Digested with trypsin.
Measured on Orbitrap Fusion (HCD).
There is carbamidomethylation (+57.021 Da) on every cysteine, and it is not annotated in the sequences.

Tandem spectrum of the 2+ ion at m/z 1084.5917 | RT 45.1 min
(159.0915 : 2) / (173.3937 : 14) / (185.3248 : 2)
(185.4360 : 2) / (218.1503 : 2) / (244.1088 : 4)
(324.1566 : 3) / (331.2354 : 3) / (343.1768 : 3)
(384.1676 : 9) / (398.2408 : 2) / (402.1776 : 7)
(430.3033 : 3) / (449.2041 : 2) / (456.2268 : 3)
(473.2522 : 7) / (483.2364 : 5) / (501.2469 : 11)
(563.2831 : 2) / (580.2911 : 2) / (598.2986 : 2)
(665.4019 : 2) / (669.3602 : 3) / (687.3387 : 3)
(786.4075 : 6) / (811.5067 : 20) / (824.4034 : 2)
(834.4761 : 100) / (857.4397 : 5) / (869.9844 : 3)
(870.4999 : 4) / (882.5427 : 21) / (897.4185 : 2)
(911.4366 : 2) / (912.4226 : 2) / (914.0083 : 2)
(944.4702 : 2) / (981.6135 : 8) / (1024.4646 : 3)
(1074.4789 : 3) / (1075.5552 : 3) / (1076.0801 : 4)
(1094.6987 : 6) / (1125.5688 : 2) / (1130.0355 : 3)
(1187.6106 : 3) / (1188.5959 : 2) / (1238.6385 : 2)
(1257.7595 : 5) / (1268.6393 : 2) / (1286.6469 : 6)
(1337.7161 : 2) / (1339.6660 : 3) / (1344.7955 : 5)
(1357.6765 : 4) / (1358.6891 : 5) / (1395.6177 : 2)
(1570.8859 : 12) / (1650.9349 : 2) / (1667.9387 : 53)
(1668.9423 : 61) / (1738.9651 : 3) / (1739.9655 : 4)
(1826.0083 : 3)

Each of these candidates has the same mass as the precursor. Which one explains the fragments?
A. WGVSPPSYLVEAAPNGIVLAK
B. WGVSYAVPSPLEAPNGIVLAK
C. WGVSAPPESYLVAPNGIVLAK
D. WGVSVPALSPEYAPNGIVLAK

Candidate C.

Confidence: 99%
Fragment ions: y(2) = 218.1503 | y(3) = 331.2354 | y(4) = 430.3033 | y(8) = 811.5067 | y(9) = 882.5427 | y(10) = 981.6135 | y(11) = 1094.6987 | y(12) = 1257.7595 | y(13) = 1344.7955 | y(15) = 1570.8859 | y(16) = 1667.9387 | y(16)^2+ = 834.4761 | y(17) = 1738.9651 | y(17)^2+ = 869.9844 | y(18) = 1826.0083 | b(2) = 244.1088 | b(3) = 343.1768 | b(5) = 501.2469 | b(6) = 598.2986 | b(8) = 824.4034 | b(9) = 911.4366 | b(10) = 1074.4789 | b(12) = 1286.6469 | b(13) = 1357.6765 | b(5)-18 = 483.2364 | b(6)-18 = 580.2911 | b(12)-18 = 1268.6393 | b(13)-18 = 1339.6660 | a(5) = 473.2522 | parent-17^2+ = 1076.0801 | int. PPE = 324.1566 | int. PPESYL = 687.3387 | Imm-W = 159.0915 | b(13) isotope = 1358.6891 | y(16) isotope = 1668.9423 | y(17) isotope = 1739.9655